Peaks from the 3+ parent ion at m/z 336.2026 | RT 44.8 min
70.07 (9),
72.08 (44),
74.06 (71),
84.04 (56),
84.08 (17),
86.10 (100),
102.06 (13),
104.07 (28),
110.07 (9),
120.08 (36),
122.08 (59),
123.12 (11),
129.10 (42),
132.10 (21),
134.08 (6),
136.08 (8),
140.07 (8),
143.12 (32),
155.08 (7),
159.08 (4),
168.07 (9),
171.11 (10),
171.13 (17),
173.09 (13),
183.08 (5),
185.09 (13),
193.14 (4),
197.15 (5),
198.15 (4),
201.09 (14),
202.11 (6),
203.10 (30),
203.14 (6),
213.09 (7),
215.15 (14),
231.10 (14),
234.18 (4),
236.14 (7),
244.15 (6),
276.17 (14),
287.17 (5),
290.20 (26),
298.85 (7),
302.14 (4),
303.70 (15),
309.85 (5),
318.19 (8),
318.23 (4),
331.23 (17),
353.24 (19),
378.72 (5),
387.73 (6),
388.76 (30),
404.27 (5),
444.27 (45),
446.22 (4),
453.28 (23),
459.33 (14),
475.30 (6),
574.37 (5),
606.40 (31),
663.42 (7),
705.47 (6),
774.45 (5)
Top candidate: TEAVFKKAL (near certain, 99%)
Modified residues: none
Chemical formula: C47H79N11O13
Monoisotopic mass: 1005.5859 Da
Share of listed intensity explained: 66%
Protein: U3 small nucleolar RNA-associated protein 6 homolog (UTP6, Q9NYH9)
Species: Homo sapiens
Residues whose order the peaks leave open: none
Fragment ions: 132.10 is y1 | 203.14 is y2 | 331.23 is y3 | 459.33 is y4 | 606.40 is y5 | 303.70 is y5++ | 705.47 is y6 | 353.24 is y6++ | 388.76 is y7++ | 453.28 is y8++ | 231.10 is b2 | 302.14 is b3 | 444.27 is y8-H2O++ | 213.09 is b2-H2O | 74.06 is a1 | 203.10 is a2 | 143.12 is int. AV-CO | 171.11 is int. AV | 173.09 is int. EA-CO | 183.08 is int. EA-H2O | 201.09 is int. EA | 276.17 is int. FK | 475.30 is int. FKKA | 72.08 is immonium V | 84.04 is immonium E-H2O | 84.08 is immonium K-NH3 | 86.10 is immonium L/I | 102.06 is immonium E | 120.08 is immonium F

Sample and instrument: The sample material stems from Homo sapiens. Experimental condition: strain: HMy2.C1R transfected with HLA-B*40:02; material: B lymphoblastoid cells; extract: HLA class I-bound peptides (W6/32 immunoaffinity, acid elution). Data were acquired on peptides that had not been treated with a protease. Setup: Q Exactive, HCD.